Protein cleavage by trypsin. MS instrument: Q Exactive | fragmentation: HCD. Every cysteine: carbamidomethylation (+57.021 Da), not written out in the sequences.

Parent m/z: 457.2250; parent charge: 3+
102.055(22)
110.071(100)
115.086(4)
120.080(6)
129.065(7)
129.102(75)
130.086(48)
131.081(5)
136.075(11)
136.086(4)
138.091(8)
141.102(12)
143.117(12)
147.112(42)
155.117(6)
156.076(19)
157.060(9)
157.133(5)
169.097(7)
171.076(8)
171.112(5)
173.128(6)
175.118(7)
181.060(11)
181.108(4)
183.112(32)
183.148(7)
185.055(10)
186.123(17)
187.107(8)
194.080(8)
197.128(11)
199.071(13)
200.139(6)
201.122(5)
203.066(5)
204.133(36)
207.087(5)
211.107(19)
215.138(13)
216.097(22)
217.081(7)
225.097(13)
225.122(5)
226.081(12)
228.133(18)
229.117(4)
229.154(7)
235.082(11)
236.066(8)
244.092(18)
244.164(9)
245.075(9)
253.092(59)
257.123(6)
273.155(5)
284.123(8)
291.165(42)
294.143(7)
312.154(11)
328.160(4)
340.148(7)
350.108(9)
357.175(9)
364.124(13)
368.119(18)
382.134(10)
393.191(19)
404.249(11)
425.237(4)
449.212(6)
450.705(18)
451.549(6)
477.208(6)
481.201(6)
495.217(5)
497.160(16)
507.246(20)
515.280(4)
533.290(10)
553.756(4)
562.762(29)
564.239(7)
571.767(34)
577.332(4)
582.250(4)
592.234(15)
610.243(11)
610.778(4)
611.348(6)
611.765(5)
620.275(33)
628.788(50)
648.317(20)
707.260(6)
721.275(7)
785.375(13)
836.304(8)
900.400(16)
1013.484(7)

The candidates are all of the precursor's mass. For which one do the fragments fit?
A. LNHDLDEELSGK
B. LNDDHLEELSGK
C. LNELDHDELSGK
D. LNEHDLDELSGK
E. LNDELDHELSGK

Answer: C, LNELDHDELSGK. Count the b and y ions that match: 8 for A, 8 for B, 16 for C, 12 for D and 10 for E.

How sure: 0.99
Annotated peaks:
- 110.07: Imm-H
- 129.10: y1-H2O
- 253.09: internal DH
- 628.79: y11++
- 130.09: y1-NH3
- 291.17: y3
- 147.11: y1
- 204.13: y2
- 571.77: y10++
- 620.28: y11-NH3++
- 183.11: internal LS-H2O
- 562.76: y10-H2O++
- 102.06: Imm-E
- 216.10: internal NE-CO
- 507.25: y9++
- 648.32: y6
- 393.19: y7++
- 211.11: b2-NH3
- 450.71: y8++
- 368.12: internal DHD
- 228.13: b2
- 244.09: internal NE
- 186.12: y2-H2O
- 900.40: y8
- 497.16: internal DHDE
- 785.38: y7
- 225.10: internal DH-CO
- 364.12: internal HDE-H2O
- 226.08: internal NE-H2O
- 404.25: y4
- 533.29: y5
- 382.13: internal HDE
- 245.08: internal DE
- 357.18: b3
- 187.11: y2-NH3
- 217.08: internal DE-CO
- 1013.48: y9
- 340.15: b3-NH3
- 173.13: internal LS-CO
- 451.55: precursor-NH3+++
- 481.20: internal LDHD
- 200.14: a2
- 201.12: internal LS
- 495.22: internal ELDH
- 273.16: y3-H2O
- 229.12: internal LD
- 515.28: y5-H2O